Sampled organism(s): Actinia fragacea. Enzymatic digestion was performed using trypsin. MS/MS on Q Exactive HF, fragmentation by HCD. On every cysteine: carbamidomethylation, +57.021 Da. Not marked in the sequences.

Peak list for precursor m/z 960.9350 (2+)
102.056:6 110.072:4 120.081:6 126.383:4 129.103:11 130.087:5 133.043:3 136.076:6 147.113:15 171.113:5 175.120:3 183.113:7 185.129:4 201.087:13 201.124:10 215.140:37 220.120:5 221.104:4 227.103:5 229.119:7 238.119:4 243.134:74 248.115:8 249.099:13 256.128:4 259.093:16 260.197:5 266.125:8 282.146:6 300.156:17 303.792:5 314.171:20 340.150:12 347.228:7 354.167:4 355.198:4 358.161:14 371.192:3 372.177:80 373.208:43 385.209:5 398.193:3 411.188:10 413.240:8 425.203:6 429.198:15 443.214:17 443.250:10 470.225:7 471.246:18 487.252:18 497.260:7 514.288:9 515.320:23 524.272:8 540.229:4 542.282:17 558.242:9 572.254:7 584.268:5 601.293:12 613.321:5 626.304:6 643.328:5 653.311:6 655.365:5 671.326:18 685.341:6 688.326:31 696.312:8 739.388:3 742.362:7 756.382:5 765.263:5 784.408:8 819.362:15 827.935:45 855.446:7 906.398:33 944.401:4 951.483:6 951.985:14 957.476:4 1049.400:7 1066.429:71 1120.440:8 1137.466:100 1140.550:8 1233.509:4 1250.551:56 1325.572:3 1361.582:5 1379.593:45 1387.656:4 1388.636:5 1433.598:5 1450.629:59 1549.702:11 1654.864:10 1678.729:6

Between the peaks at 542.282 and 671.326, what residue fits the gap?
The residue mass of glutamate (E) is 129.043, which matches the gap of 129.044.

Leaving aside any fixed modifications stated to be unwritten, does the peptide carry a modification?
Modifications to report: none.

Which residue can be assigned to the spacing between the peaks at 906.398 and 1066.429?
Here the gap is 160.031, a match for cysteine (C) with carbamidomethylation with its residue mass of 160.031.

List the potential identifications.
LEEVAELACSMSNNPEK 90%

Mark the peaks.
1137.466: y10, 372.177: b3, 243.134: b2, 1066.429: y9, 1450.629: y13, 1250.551: y11, 1379.593: y12, 373.208: y3, 215.140: a2, 906.398: y8, 688.326: y6, 314.171: int(AEL), 471.246: b4, 671.326: b6, 487.252: y4, 542.282: b5, 300.156: int(EVA), 259.093: int(EE), 819.362: y7, 147.113: y1, 429.198: int(EEVA), 358.161: int(EEV), 201.087: int(AE), 340.150: int(EEV-18), 601.293: y5, 129.103: y1-18, 1549.702: y14, 201.124: int(EV-28), 443.250: a4, 514.288: a5, 524.272: b5-18, 784.408: b7, 1120.440: y10-17, 413.240: int(VAEL), 229.119: int(EV), 1049.400: y9-17, 855.446: b8, 470.225: y4-17, 282.146: int(EVA-18), 102.056: immonium E, 1678.729: y15, 653.311: b6-18, 584.268: y5-17, 643.328: a6, 130.087: y1-17, 1433.598: y13-17, 385.209: int(AELA), 171.113: int(VA), 1361.582: y12-18, 227.103: int(PE), 354.167: b3-18, 185.129: int(LA), 355.198: y3-18, 133.043: immonium C(cam)

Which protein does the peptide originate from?
Catenin alpha-2-like (LOC116299831, A0A6P8IB19, Actinia tenebrosa), residues 437 to 453.

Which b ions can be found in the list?
b2, b3, b4, b5, b6, b7 and b8.